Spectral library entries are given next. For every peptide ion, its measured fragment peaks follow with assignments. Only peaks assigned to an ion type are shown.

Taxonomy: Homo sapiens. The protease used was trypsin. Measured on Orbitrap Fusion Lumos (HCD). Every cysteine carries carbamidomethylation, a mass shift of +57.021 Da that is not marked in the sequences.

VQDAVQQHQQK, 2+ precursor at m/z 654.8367
101.072 167 Imm-Q
110.072 220 Imm-H
129.103 182 y1-H2O+
130.087 117 y1-NH3+
147.113 244 y1+
187.072 118 int DA
200.140 114 a2+
211.108 478 b2-NH3+
216.098 55 int QD-CO
228.135 999 b2+
244.094 439 int QD
257.125 68 int QQ
258.145 191 y2-NH3+
266.125 135 int QH
275.173 73 y2+
286.141 184 int DAV
315.131 198 int QDA
326.136 53 b3-NH3+
343.162 460 b3+
386.205 313 y3-NH3+
394.183 185 int QQH
397.173 122 b4-NH3+
403.232 132 y3+
414.199 432 b4+
513.268 45 b5+
540.292 473 y4+
596.305 103 y10-H2O++
596.795 201 y10-NH3++
605.303 60 y10++
651.324 220 y5-NH3+
668.350 163 y5+
779.380 192 y6-NH3+
796.407 356 y6+
878.447 45 y7-NH3+
895.474 275 y7+
966.513 303 y8+
1064.516 121 y9-NH3+
1081.542 753 y9+
Match confidence: 0.99

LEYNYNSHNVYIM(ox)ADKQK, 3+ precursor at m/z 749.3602
101.072 13 Imm-Q
102.056 162 Imm-E
110.072 83 Imm-H
129.103 219 y1-H2O+
130.086 51 y1-NH3+
136.076 810 Imm-Y
147.113 62 y1+
215.139 999 a2+
219.080 13 int M(ox)A
225.099 38 int SH
243.134 673 b2+
250.119 64 int YN-CO
252.109 25 int HN
257.161 99 y2-H2O+
258.145 128 y2-NH3+
275.172 91 y2+
278.114 202 int YN
334.107 24 int M(ox)AD
339.140 25 int NSH
389.147 36 int EYN-H2O
403.267 141 y3+
406.198 36 b3+
407.157 22 int EYN
441.176 12 int YNY
520.241 12 b4+
589.331 75 y5+
672.368 77 y6-CH4SO+
736.367 97 y6+
782.382 13 y13++
785.450 39 y7-CH4SO+
829.363 24 b13++
849.450 65 y7+
948.519 51 y8-CH4SO+
970.465 23 y16-CH4SO++
1002.476 17 y16++
1002.970 24 y16++ 13C
1012.517 52 y8+
1225.618 33 y10+
Match confidence: 0.99

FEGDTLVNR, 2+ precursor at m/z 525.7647
102.055 69 Imm-E
120.081 999 Imm-F
175.120 55 y1+
249.124 470 a2+
272.136 17 y2-NH3+
277.119 135 b2+
289.161 36 y2+
334.140 17 b3+
388.230 61 y3+
501.315 50 y4+
602.363 159 y5+
717.391 39 y6+
756.393 13 y7-H2O+
774.411 369 y7+
885.445 14 y8-H2O+
903.459 82 y8+
Match confidence: 0.99